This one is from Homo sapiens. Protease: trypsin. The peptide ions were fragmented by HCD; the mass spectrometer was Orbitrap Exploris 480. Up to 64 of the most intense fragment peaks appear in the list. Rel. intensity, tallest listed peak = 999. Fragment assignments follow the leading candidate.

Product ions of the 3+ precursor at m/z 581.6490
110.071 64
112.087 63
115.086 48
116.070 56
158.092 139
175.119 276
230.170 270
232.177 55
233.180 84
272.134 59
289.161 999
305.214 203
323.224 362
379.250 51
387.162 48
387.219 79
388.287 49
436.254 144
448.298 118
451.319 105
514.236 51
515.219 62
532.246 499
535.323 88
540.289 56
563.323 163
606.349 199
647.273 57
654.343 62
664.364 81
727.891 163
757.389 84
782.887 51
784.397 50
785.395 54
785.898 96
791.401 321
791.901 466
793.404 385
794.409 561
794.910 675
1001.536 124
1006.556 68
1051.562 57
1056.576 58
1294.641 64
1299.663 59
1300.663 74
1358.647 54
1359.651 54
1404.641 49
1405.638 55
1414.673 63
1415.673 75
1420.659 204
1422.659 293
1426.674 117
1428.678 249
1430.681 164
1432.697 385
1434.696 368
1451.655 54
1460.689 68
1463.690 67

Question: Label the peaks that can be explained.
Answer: 175.12 = y1 +R; 289.16 = y3 +GG; 532.25 = y5 +QD; 647.27 = y6 +D; 540.29 = y7++ +K(+304.21); 654.34 = y9++ +VE; 436.25 = b1 +(+304.21)-M; 535.32 = b2 +V; 664.36 = b3 +E; 606.35 = b5++ +K(+304.21)D; 727.89 = b7++ +QD; 158.09 = y1-NH3; 272.13 = y3-NH3; 387.16 = y4-NH3; 514.24 = y5-H2O; 515.22 = y5-NH3; 112.09 = R-NH3 immonium; 305.21 = whole tag

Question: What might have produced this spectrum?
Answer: (+304.21)-MVEK(+304.21)DQDGGR, confident

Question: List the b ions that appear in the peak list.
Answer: b1, b2, b3, b5 and b7.

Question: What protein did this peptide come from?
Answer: Small ribosomal subunit protein eS19 (RPS19, P39019), residues 112 to 121.

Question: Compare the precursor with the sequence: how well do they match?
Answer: The calculated m/z comes out at 581.6499, for an error of -1.5 ppm.